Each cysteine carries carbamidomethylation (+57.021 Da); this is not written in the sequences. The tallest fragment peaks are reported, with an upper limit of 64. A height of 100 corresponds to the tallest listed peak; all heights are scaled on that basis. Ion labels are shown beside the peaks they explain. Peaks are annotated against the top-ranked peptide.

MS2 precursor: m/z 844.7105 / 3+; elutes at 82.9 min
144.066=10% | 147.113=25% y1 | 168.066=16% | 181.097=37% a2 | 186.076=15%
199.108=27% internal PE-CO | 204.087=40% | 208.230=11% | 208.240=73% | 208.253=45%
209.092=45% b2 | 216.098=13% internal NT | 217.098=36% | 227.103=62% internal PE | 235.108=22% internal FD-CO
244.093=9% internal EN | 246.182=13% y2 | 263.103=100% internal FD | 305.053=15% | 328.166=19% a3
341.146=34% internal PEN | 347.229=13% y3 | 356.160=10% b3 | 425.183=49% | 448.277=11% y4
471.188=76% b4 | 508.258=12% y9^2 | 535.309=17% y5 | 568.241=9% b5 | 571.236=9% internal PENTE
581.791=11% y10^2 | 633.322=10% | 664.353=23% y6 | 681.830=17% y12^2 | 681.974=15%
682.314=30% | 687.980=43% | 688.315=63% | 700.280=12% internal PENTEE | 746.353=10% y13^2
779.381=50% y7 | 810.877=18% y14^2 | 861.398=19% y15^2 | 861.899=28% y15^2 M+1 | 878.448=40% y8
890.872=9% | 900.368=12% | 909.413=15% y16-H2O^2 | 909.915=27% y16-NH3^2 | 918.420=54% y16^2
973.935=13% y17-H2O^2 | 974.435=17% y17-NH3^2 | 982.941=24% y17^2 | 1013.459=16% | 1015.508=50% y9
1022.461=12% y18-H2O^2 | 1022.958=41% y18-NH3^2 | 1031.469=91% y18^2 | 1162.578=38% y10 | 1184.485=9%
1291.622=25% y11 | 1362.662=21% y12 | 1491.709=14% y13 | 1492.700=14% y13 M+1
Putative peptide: [-17.0265]-QPFDPENTEEAEFHVDESTTVK - confident
Elemental formula: C110H158N26O43
Monoisotopic mass: 2531.0976 Da
Precursor mass error: +4.8 ppm
Intensity explained: 71%
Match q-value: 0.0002
Source protein: Alpha-1-antitrypsin 1-4 (Serpina1d, Q00897)
Protein's organism: Mus musculus
Residues the ladder does not order: Q1-P2

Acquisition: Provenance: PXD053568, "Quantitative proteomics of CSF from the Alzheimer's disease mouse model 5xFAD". Sample origin: Mus musculus. Sample conditions: material: cerebrospinal fluid. The peptides come from proteins digested with trypsin. How were the spectra acquired? On Q Exactive HF, using HCD.